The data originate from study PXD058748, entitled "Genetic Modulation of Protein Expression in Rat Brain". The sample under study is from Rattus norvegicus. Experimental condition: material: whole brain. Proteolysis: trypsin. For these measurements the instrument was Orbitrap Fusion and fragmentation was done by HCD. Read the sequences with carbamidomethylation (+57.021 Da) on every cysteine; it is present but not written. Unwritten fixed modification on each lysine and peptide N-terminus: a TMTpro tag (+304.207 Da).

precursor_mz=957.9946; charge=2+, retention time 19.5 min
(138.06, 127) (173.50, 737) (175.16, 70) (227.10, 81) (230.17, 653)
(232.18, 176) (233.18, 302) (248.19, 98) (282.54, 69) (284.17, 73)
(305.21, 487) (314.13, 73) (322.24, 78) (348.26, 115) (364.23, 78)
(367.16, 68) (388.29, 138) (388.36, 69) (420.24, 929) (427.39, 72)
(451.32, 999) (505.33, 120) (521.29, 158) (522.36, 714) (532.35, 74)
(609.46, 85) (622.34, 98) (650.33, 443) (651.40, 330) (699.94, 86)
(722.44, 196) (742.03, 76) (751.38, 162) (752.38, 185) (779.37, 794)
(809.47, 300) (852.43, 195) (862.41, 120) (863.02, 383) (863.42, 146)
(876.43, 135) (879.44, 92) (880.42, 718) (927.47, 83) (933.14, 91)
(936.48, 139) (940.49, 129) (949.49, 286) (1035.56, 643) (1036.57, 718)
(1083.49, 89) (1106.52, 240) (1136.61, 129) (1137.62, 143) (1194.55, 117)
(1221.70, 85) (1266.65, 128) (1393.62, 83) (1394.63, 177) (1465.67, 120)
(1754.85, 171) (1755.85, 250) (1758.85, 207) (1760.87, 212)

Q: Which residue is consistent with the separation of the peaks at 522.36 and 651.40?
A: Gap: 129.04 | Match: glutamate (E) | Residue mass: 129.04

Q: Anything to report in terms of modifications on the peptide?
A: Negative.

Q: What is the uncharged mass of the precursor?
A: The expression (m/z − 1.00728) × 2 evaluates to 1913.975 Da.

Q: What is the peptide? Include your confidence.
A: DTEETPESAEAK
Confidence: high, 99%

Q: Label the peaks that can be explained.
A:
| m/z | ion |
|---|---|
| 451.32 | y1 |
| 522.36 | y2 |
| 651.40 | y3 |
| 722.44 | y4 |
| 809.47 | y5 |
| 1035.56 | y7 |
| 1136.61 | y8 |
| 420.24 | b1 |
| 521.29 | b2 |
| 650.33 | b3 |
| 779.37 | b4 |
| 880.42 | b5 |
| 1106.52 | b7 |
| 1393.62 | b10 |
| 505.33 | y2-NH3 |
| 862.41 | b5-H2O |
| 622.34 | a3 |
| 751.38 | a4 |
| 852.43 | a5 |
| 949.49 | precursor-NH3++ |
| 227.10 | internal PE |
| 314.13 | internal PES |
| 305.21 | whole tag |
| 1036.57 | y7 isotope |
| 1137.62 | y8 isotope |

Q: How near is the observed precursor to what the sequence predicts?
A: The computed m/z is 957.9930; the error is therefore +1.6 ppm.

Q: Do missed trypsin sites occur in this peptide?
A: Zero missed sites.

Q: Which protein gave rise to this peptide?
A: Protein phosphatase 6, regulatory subunit 3 (Ppp6r3, A0ABK0LZ23), residues 838 to 849; it is shared, with other genes numbering 1.

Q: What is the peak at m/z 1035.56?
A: The ion at m/z 1035.56 is y7, corresponding to the last 7 residues (PESAEAK), charge 1+.